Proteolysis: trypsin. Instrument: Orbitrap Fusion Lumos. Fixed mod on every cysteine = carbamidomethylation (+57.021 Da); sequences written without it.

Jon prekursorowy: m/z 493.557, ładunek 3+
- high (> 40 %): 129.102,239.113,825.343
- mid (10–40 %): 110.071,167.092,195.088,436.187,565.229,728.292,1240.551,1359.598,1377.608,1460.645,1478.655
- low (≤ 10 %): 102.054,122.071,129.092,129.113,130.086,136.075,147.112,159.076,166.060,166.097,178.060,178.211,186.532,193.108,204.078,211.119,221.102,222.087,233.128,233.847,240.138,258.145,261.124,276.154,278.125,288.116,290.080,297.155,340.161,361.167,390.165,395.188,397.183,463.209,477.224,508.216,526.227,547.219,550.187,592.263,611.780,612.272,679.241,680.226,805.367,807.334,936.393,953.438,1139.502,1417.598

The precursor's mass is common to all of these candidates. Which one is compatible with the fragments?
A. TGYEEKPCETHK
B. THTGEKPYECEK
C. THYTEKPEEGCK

B, which is THTGEKPYECEK.

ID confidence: 99%
Explained peaks:
102.05 → Imm-E
110.07 → Imm-H
129.10 → y1-H2O
130.09 → y1-NH3
136.08 → Imm-Y
147.11 → y1
159.08 → int(TG)
211.12 → a2
221.10 → b2-H2O
233.13 → int(PY-CO)
239.11 → b2
258.15 → y2-H2O
261.12 → int(PY)
276.15 → y2
288.12 → int(TGE)
290.08 → int(EC)
340.16 → b3
390.17 → int(PYE)
397.18 → b4
436.19 → y3
477.22 → y7 2+
508.22 → b5-H2O
526.23 → b5
547.22 → y4-H2O
565.23 → y4
612.27 → y10-NH3 2+
679.24 → int(PYECE)
728.29 → y5
807.33 → y6-H2O
825.34 → y6
953.44 → y7
1139.50 → y9
1240.55 → y10
1359.60 → y11-H2O
1377.61 → y11
1478.66 → prec